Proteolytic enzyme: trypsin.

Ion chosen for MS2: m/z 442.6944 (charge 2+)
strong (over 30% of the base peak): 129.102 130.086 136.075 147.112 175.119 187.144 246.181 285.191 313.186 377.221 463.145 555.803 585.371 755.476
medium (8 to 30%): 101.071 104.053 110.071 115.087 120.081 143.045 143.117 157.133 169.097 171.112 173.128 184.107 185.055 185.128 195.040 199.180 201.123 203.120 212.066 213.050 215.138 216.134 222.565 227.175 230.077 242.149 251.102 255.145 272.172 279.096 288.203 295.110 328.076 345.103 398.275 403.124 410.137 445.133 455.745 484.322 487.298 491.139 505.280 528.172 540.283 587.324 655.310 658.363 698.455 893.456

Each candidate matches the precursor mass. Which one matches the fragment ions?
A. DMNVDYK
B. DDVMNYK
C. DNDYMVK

Answer C: DNDYMVK. Totals of matched b and y ions: 1 for A, 1 for B and 7 for C.

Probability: 0.95
Assignments: 147.11 = y1+ | 246.18 = y2+ | 377.22 = y3+ | 540.28 = y4+ | 655.31 = y5+ | 230.08 = b2+ | 345.10 = b3+ | 129.10 = y1-H2O+ | 130.09 = y1-NH3+ | 212.07 = b2-H2O+ | 213.05 = b2-NH3+ | 328.08 = b3-NH3+ | 491.14 = b4-NH3+ | 410.14 = internal-DYM | 104.05 = immonium M | 136.08 = immonium Y